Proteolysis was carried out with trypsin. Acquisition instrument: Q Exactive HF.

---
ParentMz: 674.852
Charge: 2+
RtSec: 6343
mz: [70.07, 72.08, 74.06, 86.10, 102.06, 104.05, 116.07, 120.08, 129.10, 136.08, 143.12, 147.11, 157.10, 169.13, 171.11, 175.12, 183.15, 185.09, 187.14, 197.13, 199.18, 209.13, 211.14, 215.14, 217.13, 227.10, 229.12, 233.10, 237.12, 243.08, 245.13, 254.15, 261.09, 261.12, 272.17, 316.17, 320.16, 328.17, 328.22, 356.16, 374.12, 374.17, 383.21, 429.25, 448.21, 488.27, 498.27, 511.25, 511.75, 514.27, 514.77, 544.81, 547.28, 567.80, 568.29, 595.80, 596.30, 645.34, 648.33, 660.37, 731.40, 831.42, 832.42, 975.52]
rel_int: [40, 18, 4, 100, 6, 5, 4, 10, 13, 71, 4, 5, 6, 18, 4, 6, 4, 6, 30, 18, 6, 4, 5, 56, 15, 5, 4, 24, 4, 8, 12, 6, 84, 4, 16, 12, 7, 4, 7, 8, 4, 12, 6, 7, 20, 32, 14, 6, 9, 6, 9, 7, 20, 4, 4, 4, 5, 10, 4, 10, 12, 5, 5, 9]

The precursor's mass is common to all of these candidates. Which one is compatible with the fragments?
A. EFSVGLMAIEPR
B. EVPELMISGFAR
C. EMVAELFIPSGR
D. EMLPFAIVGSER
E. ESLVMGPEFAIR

Choose D, EMLPFAIVGSER. Matched b and y fragment ions: 2 for A, 3 for B, 3 for C, 10 for D and 1 for E.

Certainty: 99%
Fragment matches: 70.07: imm P; 72.08: imm V; 86.10: imm L/I; 102.06: a1; 104.05: imm M; 120.08: imm F; 175.12: y1; 183.15: LP-CO internal; 211.14: LP internal; 217.13: PF-CO internal; 233.10: a2; 243.08: b2-H2O; 245.13: PF internal; 261.09: b2; 316.17: PFA internal; 356.16: b3-H2O; 374.17: b3; 429.25: LPFA internal; 448.21: y4; 488.27: y9²⁺; 544.81: y10²⁺; 547.28: y5; 660.37: y6; 731.40: y7; 975.52: y9
Looks chimeric with: GVYPVWFPEPR, 2+, precursor 673.85. Ions: 157.10: b2; 272.17: y2; 320.16: b3; 498.27: y4; 645.34: y5; 831.42: y6